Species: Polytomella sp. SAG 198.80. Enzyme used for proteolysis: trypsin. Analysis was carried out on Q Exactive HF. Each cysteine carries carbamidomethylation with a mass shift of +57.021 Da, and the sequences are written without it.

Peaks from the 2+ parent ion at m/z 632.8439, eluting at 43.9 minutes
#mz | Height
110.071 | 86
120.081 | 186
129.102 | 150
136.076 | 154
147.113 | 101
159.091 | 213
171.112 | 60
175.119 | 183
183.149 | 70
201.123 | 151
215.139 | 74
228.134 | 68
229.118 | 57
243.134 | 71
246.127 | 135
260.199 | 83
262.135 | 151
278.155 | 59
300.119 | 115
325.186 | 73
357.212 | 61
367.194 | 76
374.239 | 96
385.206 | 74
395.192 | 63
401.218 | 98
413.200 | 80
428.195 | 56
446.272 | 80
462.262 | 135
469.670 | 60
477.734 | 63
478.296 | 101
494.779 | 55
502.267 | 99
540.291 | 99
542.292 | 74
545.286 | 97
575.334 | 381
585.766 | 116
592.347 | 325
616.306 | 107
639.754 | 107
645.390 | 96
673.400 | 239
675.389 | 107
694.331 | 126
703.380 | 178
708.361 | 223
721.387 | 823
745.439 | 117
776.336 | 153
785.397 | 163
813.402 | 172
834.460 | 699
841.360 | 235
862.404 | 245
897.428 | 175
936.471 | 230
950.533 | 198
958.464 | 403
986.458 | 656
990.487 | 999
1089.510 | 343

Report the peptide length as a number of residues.
It contains 11 residues.

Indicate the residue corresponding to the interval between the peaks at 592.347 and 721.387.
The spacing of 129.040 matches glutamate (E), whose residue mass is 129.043.

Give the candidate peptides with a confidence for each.
ETSLIEAFNLK - high, 99%

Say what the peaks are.
120.081,imm. F
129.102,y1-H2O
147.113,y1
260.199,y2
300.119,b3-H2O
357.212,y3-NH3
374.239,y3
413.200,b4-H2O
592.347,y5
703.380,y6-H2O
721.387,y6
834.460,y7

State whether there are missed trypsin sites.
No.